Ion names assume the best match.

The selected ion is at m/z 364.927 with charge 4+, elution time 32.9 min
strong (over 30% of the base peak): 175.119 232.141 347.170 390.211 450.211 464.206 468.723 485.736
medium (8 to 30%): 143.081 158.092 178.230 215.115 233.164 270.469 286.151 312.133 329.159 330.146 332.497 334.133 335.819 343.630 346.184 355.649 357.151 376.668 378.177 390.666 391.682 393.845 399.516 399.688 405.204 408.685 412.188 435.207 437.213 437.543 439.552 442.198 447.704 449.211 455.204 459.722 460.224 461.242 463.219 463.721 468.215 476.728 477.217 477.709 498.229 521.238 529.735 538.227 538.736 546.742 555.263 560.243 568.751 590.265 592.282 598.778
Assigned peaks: 175.119 (y1), 232.141 (y2), 346.184 (y3), 498.229 (y9^2+), 555.263 (y10^2+), 598.778 (y11^2+), 158.092 (y1-NH3), 215.115 (y2-NH3), 329.159 (y3-NH3), 546.742 (y10-NH3^2+), 590.265 (y11-NH3^2+), 233.164 (a2)
Ranking:
  FLSNGELQAINGR plus a calcium ion in place of two protons (+37.947 Da), site not determined | 90%
Measured neutral mass: 1455.679 Da

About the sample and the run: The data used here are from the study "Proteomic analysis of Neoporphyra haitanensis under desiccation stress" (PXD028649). Sample: Pyropia haitanensis. The protease here was trypsin. Which instrument and fragmentation? Orbitrap Fusion Lumos and HCD.